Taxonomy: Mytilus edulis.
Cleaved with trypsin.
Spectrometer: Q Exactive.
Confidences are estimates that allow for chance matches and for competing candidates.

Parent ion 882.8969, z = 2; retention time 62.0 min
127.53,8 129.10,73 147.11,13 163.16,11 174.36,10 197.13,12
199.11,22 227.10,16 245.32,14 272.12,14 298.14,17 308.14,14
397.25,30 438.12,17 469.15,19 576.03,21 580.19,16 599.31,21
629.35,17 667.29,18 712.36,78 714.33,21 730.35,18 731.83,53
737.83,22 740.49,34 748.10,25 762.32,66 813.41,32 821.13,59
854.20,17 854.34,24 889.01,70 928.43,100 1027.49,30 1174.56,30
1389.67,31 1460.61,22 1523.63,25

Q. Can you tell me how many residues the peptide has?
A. A total of 16 residues.

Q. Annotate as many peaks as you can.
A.
mz,ion
129.10,y1-H2O
147.11,y1
397.25,y3
599.31,y5
714.33,y6
813.41,y7
928.43,y8
1027.49,y9
1174.56,y10
1389.67,y13

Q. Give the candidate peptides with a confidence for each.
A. NNM[Oxidation]GGTFVDVDSDHIK
Chance of being right: 0.99